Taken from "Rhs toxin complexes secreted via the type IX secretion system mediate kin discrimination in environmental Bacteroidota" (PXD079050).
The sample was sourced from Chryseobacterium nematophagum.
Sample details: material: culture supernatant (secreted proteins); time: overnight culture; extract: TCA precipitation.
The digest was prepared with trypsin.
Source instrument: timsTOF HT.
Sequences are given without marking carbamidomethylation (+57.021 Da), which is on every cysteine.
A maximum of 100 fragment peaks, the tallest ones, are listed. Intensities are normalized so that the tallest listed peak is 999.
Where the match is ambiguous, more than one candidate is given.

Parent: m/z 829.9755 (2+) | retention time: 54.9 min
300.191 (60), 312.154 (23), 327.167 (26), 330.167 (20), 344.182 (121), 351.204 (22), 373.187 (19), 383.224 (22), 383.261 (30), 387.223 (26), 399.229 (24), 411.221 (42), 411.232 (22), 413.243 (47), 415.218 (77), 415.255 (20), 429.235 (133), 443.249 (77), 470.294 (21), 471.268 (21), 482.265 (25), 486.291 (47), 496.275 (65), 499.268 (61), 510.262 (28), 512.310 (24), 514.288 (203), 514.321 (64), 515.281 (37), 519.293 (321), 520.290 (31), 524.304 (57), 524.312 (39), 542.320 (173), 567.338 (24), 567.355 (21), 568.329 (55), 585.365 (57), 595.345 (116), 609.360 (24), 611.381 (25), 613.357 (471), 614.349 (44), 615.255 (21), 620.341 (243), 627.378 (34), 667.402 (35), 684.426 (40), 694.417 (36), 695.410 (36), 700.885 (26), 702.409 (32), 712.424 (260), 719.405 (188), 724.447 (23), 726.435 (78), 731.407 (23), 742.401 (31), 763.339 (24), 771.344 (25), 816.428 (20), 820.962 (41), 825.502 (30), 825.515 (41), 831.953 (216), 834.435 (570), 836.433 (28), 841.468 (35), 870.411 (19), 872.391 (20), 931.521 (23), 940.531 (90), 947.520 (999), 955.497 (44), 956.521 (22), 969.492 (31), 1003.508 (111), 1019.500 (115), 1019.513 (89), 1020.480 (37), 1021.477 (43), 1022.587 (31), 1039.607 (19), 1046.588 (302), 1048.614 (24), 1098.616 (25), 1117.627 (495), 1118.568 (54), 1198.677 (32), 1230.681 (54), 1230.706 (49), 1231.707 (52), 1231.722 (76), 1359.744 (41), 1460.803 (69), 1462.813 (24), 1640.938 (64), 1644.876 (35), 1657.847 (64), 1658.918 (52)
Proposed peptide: VVTELAVLDVTPAGFK
Probability: 0.99
Could also be: nothing close
PTMs: none
Formula: C77H127N17O23
Precursor error: +4.4 ppm
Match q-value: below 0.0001
Explained peaks: {"351.20": "y3 +GFK", "519.29": "y5 +PA", "620.34": "y6 +T", "719.41": "y7 +V", "834.44": "y8 +D", "947.52": "y9 +L", "1046.59": "y10 +V", "1117.63": "y11 +A", "1230.71": "y12 +L", "1359.74": "y13 +E", "1460.80": "y14 +T", "300.19": "b3 +VVT", "429.24": "b4 +E", "542.32": "b5 +L", "613.36": "b6 +A", "712.42": "b7 +V", "825.50": "b8 +L", "940.53": "b9 +D", "1039.61": "b10 +V", "816.43": "y8-H2O", "515.28": "y10-NH3^2", "411.22": "b4-H2O", "524.31": "b5-H2O", "595.35": "b6-H2O", "694.42": "b7-H2O", "514.32": "a5", "585.37": "a6", "684.43": "a7", "820.96": "precursor-H2O^2", "312.15": "VTE-H2O internal", "327.17": "TPAG internal", "330.17": "VTE internal", "344.18": "TEL internal", "373.19": "PAGF internal", "413.24": "ELAV internal", "415.22": "TELA internal", "443.25": "VTEL internal", "1231.71": "y12 isotope"}